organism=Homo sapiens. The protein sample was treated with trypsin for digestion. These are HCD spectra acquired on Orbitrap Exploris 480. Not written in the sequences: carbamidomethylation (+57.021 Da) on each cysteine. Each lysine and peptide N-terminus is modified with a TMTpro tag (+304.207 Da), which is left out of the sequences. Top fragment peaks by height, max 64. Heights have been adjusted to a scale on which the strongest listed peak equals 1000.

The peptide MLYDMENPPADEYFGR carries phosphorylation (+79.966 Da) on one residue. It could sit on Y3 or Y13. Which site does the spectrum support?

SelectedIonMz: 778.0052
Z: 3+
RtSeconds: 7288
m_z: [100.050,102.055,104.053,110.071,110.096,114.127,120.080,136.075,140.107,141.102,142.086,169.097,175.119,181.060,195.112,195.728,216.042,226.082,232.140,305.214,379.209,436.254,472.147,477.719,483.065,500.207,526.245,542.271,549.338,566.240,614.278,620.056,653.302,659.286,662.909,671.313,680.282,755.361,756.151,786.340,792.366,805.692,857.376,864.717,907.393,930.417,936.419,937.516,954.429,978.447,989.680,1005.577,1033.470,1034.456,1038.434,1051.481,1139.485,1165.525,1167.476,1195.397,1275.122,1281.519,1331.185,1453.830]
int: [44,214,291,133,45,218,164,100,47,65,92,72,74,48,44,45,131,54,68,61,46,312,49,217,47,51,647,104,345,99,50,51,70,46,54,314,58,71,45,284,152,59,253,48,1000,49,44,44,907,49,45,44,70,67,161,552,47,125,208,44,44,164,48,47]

Y3 carries the modification: MLY(+79.97)DMENPPADEYFGR. It is Y3, and not Y13, that fits y9^2 at 526.245, b4 at 907.393 and y8 at 954.429.

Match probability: 99%
Labelled peaks: 102.055 [E immonium], 104.053 [M immonium], 120.080 [F immonium], 136.075 [Y immonium], 141.102 [PA-CO internal], 169.097 [PA internal], 175.119 [y1], 195.112 [PP internal], 216.042 [Y(ph) immonium], 232.140 [y2], 305.214 [whole tag], 379.209 [y3], 436.254 [b1], 472.147 [LY(+79.97)D internal], 477.719 [y8^2], 526.245 [y9^2], 542.271 [y4], 549.338 [b2], 653.302 [y5-H2O], 671.313 [y5], 786.340 [y6], 792.366 [b3], 857.376 [y7], 907.393 [b4], 936.419 [y8-H2O], 954.429 [y8], 1033.470 [y9-H2O], 1034.456 [y9-NH3], 1038.434 [b5], 1051.481 [y9], 1139.485 [a6], 1165.525 [y10], 1167.476 [b6], 1281.519 [b7]